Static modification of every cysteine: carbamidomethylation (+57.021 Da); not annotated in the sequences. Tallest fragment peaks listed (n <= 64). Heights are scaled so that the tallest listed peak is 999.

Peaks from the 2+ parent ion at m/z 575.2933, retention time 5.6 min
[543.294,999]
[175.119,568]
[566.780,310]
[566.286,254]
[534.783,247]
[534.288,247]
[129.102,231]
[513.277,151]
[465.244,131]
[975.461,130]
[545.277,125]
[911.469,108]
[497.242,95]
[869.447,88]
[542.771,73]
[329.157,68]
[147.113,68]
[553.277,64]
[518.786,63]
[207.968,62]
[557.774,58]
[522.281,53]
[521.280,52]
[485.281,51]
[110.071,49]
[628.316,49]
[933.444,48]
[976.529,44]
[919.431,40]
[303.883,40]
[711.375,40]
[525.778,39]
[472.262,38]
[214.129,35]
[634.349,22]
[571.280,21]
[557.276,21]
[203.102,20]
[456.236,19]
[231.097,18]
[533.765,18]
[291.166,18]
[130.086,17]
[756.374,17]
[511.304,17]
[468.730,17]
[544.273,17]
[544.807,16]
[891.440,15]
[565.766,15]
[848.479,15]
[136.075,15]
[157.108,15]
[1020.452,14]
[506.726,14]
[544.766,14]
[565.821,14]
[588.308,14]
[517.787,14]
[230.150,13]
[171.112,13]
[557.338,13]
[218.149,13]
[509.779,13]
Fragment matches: 175.12 y1+, 468.73 y7++, 214.13 b2+, 329.16 b3+, 571.28 b5+, 975.46 b8+, 157.11 y1-H2O+, 919.43 y7-NH3+, 553.28 b5-H2O+, 911.47 b8-CH4SO+, 543.29 precursor-CH4SO++, 566.29 precursor-H2O++, 566.78 precursor-NH3++
Putative peptide: GRDLETM(ox)RR, probability 0.90
Formula: C44H80N18O16S | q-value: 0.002 | Protein: Importin subunit alpha-3 (KPNA4, O00629) | Position in protein: 19-27

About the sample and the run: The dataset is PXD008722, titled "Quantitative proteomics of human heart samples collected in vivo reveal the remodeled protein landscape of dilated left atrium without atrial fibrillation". Sample: Homo sapiens. Sample details: material: right atrium biopsy; clinical group: mitral valve regurgitation; fraction: 6. Proteins were proteolysed with trypsin. The mass spectrometer used was Q Exactive, with HCD as the fragmentation method.